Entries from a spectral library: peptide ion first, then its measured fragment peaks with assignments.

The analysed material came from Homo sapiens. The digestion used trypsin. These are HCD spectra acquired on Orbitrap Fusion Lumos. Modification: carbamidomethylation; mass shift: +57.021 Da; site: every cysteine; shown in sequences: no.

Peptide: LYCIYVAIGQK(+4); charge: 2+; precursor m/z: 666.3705
151.138;127 <y1>
155.118;140
159.091;154
169.133;141
173.128;193
201.123;223
227.102;159
246.127;248 <internal CI-CO>
249.160;999 <a2>
268.211;105
274.122;214 <internal CI>
277.155;428 <b2>
324.102;188 <internal YC>
326.171;140
336.217;277 <y3>
338.184;102
346.177;167
394.172;170
437.185;795 <b3>
449.282;257
462.190;151
463.230;246
504.300;116
520.329;237
528.296;147 <y9 2+>
538.238;142
551.268;97
555.265;128
565.297;112
566.802;169
568.297;159
589.813;102
590.879;114
609.358;126
609.833;195 <y10 2+>
617.843;159
619.406;385 <y6>
647.383;106
657.368;141 <precursor-H2O 2+>
686.325;96
720.361;161
725.367;139
727.044;117
733.850;160
777.415;106
782.387;100
782.449;903
783.466;344
791.417;107
807.420;105
821.751;97
849.087;95
869.485;113
870.516;164
883.450;168
884.443;276
884.528;172
895.553;706 <y8>
934.447;127
942.732;104
949.496;109
1052.051;96
1055.574;998 <y9>
1135.615;137
ID confidence: confident, 99%

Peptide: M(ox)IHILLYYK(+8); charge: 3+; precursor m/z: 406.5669
155.127;207 <y1>
199.181;76
227.175;76
247.144;66
266.684;491
277.155;125
279.145;136
297.673;67 <y4 2+>
298.173;145
298.682;109
299.138;171
299.184;145
312.153;70
312.681;127 <b5 2+>
314.201;134
318.190;421 <y2>
318.227;168
319.680;79
334.188;319 <b3-CH4SO>
335.779;117
337.722;127
337.877;74
341.916;88
357.223;69
361.313;68
361.737;70
365.851;92
369.206;78
370.242;71
373.588;68
379.562;76
383.971;135
384.906;300
385.234;539 <precursor-CH4SO 3+>
385.914;80
388.889;104
388.965;148
389.060;73
389.194;122
398.187;164 <b3>
401.225;109
447.271;722 <b4-CH4SO>
477.238;81
479.283;175 <y7 2+>
481.256;897 <y3>
511.268;238 <b4>
519.270;91
528.759;74
532.326;72
535.325;87
535.799;80
543.327;104
552.273;137
560.355;218 <b5-CH4SO>
561.341;159
567.306;196
589.267;76
591.349;123
594.338;999 <y4>
624.355;193 <b5>
756.390;124
780.533;68
820.504;79 <y6>
836.502;99 <b7-CH4SO>
ID confidence: confident, 99%